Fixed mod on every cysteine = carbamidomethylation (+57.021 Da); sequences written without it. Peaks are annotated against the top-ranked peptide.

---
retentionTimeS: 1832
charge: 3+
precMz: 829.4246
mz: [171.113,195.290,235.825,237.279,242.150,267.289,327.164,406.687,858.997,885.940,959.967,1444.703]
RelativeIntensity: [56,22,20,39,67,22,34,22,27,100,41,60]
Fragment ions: b2 171.113; b3 242.150; internal PQT 327.164; y14 2+ 885.940; y11 1444.703
Best match: AVAVDLFPQTPHCEMLILFER (60%)
Observed mass: 2485.252 Da

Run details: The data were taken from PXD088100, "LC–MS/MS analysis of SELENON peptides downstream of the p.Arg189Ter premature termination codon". Species of origin: Homo sapiens. The sample: strain: HEK293; material: cultured cells; genotype: expressing SELENON R189* nonsense variant (FLAG-tagged); treatment: sodium selenite; dose: 1 µM; extract: FLAG immunoprecipitation, gel-separated. Enzymatic digestion was performed using trypsin. The measurements used Q Exactive as the mass spectrometer and HCD for fragmentation.